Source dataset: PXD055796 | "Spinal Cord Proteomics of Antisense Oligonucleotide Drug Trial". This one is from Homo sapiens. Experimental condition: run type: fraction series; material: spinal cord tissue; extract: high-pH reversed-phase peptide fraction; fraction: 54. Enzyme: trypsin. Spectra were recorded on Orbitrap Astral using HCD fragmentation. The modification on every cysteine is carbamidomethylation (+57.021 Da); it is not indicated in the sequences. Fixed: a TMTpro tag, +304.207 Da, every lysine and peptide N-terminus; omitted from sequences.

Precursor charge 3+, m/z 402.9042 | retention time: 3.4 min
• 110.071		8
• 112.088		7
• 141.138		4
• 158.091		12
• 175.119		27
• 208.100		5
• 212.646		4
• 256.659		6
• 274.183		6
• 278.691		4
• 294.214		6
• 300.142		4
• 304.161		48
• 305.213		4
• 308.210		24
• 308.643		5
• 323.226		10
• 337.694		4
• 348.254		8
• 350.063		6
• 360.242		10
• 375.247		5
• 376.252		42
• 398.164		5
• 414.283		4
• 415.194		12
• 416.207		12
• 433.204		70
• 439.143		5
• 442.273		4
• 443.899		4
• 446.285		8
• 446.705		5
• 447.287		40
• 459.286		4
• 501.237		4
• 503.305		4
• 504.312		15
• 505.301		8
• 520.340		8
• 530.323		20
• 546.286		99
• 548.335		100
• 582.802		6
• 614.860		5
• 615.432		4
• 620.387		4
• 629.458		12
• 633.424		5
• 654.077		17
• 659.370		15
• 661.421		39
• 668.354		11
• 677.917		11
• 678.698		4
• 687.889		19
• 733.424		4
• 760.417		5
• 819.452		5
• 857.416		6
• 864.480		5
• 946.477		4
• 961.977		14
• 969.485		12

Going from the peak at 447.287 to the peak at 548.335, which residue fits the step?
The match is threonine (T): gap 101.048, residue mass 101.048.

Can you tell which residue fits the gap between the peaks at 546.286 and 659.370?
A difference of 113.084 is observed; it matches leucine or isoleucine (L/I), residue mass 113.084.

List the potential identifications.
AATIIEER (99%)

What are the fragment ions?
[(112.088, "imm(R-17)"), (158.091, "y1-17"), (175.119, "y1"), (208.100, "y3-18^2"), (304.161, "y2"), (305.213, "cleaved tag"), (348.254, "a1"), (376.252, "b1"), (415.194, "y3-18"), (433.204, "y3"), (447.287, "b2"), (520.340, "a3"), (530.323, "b3-18"), (546.286, "y4"), (548.335, "b3"), (633.424, "a4"), (659.370, "y5"), (661.421, "b4"), (760.417, "y6")]

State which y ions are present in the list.
y1, y2, y3, y4, y5 and y6.

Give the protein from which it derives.
A-kinase anchor protein 12 (AKAP12, Q02952), residues 902 to 909.

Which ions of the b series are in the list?
b1, b2, b3 and b4.